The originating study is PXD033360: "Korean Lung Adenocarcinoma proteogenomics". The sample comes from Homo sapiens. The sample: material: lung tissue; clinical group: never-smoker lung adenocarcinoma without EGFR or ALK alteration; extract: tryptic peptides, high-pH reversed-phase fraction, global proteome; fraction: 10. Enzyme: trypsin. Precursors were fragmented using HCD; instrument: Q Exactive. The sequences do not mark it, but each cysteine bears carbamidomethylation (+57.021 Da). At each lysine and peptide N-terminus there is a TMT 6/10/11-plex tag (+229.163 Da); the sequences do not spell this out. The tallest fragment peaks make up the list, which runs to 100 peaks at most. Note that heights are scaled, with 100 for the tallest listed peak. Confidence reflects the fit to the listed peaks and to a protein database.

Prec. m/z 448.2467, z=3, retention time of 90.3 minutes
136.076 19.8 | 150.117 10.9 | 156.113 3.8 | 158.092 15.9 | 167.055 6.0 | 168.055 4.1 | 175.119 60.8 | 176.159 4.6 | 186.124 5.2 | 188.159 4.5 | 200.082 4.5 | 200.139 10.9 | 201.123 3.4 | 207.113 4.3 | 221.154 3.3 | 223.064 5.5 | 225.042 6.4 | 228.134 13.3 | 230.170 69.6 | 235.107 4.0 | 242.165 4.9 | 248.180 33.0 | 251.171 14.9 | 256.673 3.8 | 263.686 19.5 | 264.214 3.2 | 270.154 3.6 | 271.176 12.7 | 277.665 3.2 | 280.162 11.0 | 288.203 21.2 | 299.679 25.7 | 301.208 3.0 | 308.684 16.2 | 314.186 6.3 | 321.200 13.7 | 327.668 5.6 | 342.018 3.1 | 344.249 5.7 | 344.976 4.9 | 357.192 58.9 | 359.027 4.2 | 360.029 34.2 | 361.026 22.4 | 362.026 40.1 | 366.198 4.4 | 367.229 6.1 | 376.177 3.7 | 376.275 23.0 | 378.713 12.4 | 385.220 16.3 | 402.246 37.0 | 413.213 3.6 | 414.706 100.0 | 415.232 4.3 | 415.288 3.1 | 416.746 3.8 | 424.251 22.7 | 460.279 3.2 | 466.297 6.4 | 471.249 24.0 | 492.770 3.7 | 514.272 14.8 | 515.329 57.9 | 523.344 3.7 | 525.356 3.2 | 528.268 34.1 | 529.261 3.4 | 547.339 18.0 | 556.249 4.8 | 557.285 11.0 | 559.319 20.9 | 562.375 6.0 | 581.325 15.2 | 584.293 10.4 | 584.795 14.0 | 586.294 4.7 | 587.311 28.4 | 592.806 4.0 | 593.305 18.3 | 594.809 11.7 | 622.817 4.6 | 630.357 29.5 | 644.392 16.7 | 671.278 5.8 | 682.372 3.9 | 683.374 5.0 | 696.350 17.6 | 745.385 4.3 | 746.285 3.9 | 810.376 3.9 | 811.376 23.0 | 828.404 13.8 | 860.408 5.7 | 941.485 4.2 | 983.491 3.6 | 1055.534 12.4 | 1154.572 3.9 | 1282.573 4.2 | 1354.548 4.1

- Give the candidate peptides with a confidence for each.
  PRDDDLNLR, 99%

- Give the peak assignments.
  158.092 → y1-NH3+
175.119 → y1+
200.139 → int LN-CO
228.134 → int LN
230.170 → whole tag
242.165 → b2++
271.176 → y2-NH3+
288.203 → y2+
299.679 → b3++
357.192 → b4++
385.220 → y3-NH3+
402.246 → y3+
414.706 → b5++
466.297 → b2-NH3+
471.249 → b6++
515.329 → y4+
528.268 → b7++
581.325 → b3-NH3+
630.357 → y5+
696.350 → b4-NH3+
745.385 → y6+
811.376 → b5-NH3+
828.404 → b5+
860.408 → y7+
941.485 → b6+
1055.534 → b7+

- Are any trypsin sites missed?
  Yes, 1; the enzyme did not cut after R2.

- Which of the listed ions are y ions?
  y1, y2, y3, y4, y5, y6 and y7.